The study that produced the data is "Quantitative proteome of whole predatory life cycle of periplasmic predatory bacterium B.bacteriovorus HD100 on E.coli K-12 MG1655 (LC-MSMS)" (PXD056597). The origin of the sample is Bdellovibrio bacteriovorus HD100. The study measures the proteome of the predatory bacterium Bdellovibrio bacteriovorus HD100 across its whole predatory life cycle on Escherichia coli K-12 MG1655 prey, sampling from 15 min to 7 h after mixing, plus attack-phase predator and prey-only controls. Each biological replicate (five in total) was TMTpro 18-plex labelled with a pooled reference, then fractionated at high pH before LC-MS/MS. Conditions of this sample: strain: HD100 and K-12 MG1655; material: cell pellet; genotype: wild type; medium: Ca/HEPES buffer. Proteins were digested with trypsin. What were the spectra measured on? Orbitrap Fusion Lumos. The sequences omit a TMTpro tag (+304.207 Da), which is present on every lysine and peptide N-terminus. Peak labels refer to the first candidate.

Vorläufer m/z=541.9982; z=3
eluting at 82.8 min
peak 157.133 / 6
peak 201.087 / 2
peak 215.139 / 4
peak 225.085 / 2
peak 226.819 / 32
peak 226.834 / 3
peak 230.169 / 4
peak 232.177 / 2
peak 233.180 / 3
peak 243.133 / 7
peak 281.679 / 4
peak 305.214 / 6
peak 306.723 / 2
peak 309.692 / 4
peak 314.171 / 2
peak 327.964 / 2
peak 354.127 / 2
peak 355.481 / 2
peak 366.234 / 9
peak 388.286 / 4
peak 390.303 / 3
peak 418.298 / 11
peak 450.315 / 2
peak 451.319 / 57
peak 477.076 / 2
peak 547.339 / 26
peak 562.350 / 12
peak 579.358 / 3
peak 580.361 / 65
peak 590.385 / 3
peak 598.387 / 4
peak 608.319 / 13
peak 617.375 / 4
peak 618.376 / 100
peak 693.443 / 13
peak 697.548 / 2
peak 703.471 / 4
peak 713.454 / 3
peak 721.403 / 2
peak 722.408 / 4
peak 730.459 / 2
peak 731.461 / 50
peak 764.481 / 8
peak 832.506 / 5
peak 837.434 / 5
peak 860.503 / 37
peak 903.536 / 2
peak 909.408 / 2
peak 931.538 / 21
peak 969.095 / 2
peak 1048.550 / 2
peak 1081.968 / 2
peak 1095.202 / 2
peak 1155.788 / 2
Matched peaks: 451.319 [y1 +K], 580.361 [y2 +E], 693.443 [y3 +L], 764.481 [y4 +A], 418.298 [b1 +I], 547.339 [b2 +E], 618.376 [b3 +A], 731.461 [b4 +L], 860.503 [b5 +E], 931.538 [b6 +A], 562.350 [y2-H2O], 281.679 [y2-H2O++], 713.454 [b4-H2O], 390.303 [a1], 590.385 [a3], 832.506 [a5], 201.087 [internal EA], 215.139 [internal LE-CO], 243.133 [internal LE], 314.171 [internal EAL], 305.214 [intact tag]
Top hit: IEALEALEK (confidence 99%)
Modified residues: only the fixed ones | Elemental formula: C61[13C]14H128N12[15N]4O22 | Calculated mass: 1622.9740 Da | Error: -0.8 ppm | Explained intensity: 76% | Protein match: Aldehyde dehydrogenase (aldH, Q6MKW1) | Location: 25-33 | Species: Bdellovibrio bacteriovorus | Observed mass: 1622.973 Da | Order not fixed by the main ion series: none